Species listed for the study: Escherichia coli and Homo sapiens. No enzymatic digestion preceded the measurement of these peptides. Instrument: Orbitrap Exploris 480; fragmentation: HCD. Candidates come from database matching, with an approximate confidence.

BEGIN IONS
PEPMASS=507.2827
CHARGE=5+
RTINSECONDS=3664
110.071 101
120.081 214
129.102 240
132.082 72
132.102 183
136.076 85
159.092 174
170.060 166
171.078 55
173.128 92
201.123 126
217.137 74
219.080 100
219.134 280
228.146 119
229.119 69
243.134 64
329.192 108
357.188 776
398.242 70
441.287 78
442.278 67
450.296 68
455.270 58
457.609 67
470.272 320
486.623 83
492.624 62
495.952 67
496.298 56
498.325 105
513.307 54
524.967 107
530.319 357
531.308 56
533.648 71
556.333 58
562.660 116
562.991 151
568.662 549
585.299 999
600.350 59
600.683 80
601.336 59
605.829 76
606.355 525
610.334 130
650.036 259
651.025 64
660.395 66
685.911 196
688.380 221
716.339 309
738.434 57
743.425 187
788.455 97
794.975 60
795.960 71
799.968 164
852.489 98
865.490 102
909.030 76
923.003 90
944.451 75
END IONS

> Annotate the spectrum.
  110.071 immonium H
  120.081 immonium F
  132.102 y1
  136.076 immonium Y
  201.123 y2-H2O
  219.134 y2
  228.146 b2
  229.119 int ID
  243.134 int EI
  329.192 a3
  357.188 b3
  442.278 a4
  470.272 b4
  492.624 y12+++
  530.319 y13+++
  556.333 y9++
  568.662 y14+++
  585.299 b5
  606.355 y15+++
  650.036 y16+++
  688.380 y17+++
  716.339 b6
  738.434 y12++
  794.975 y13++
  852.489 y14++
  909.030 y15++
  944.451 b8

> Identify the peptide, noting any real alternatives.
RAEIDMLDIRAHFKRLYGKSL - 99%

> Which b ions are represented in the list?
b2, b3, b4, b5, b6 and b8.

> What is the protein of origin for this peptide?
Annexin A4 (ANXA4, P09525, Homo sapiens), residues 275 to 295.

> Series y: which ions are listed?
y1, y2, y9, y12, y13, y14, y15, y16 and y17.

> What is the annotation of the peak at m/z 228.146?
What appears at m/z 228.146 is b2, namely the first 2 residues (RA), charge 1+.